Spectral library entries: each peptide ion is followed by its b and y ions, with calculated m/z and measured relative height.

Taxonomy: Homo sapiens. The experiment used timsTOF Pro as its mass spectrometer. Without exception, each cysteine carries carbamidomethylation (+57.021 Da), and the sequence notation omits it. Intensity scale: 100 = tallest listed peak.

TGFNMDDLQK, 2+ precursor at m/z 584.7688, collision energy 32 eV
388.255 11 y3
420.188 100 b4
503.282 41 y4
618.309 32 y5
749.350 30 y6
863.393 66 y7

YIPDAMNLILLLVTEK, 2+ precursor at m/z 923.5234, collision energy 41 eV
277.155 79 b2
476.271 100 y4
589.356 59 y5
691.312 30 b6
702.440 40 y6
815.524 41 y7
928.608 30 y8
1041.692 31 y9
1144.607 35 b10
1155.735 78 y10
1472.839 20 y13
1569.892 37 y14
1570.891 67 b14

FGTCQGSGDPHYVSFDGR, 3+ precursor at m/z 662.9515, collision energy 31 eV
306.145 46 b3
466.175 28 b4
490.733 44 y8++
539.259 100 y9++
581.268 34 y5
594.234 24 b5
654.259 29 b12++
668.799 36 y12++
680.336 30 y6
697.310 30 y13++
738.288 29 b7
761.339 39 y14++
841.355 28 y15++
843.400 56 y7
891.879 36 y16++
910.336 11 b9
920.389 37 y17++
980.458 32 y8
1077.511 17 y9

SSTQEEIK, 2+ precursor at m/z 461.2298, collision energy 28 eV
518.282 49 y4
533.220 100 b5
646.341 52 y5
747.388 81 y6
834.420 74 y7

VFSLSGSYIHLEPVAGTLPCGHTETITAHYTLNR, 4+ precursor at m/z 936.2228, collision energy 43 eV
334.176 100 b3
488.254 34 y8++
534.292 67 b5
666.357 47 y5
715.869 33 b13++
807.405 53 y14++
841.409 42 b8
887.420 36 y15++
935.947 65 y16++
936.499 41 b18++
975.501 24 y8
1204.636 35 b11
1326.166 54 y24++

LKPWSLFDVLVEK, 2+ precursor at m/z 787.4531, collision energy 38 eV
375.224 42 y3
587.376 46 y5
612.350 71 b5
849.472 66 y7
962.556 75 y8
987.530 100 b8
1049.588 80 y9
1086.598 23 b9
1235.667 54 y10
1332.720 62 y11

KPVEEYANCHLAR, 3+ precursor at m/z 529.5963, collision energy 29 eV
226.155 13 b2
246.156 28 y2
248.653 31 y4++
325.223 27 b3
328.668 15 y5++
359.240 81 y3
385.690 28 y6++
421.208 18 y7++
454.266 15 b4
496.299 100 y4
502.740 21 y8++
567.261 48 y9++
583.309 51 b5
614.774 11 b10++
631.783 66 y10++
656.330 66 y5
671.316 7 b11++
681.317 34 y11++
706.835 10 b12++
729.843 78 y12++
746.372 30 b6
770.373 94 y6
817.409 22 b7
841.410 79 y7
931.452 27 b8
1004.473 78 y8
1091.483 22 b9
1133.516 37 y9
1228.542 9 b10
1262.558 26 y10
1361.627 6 y11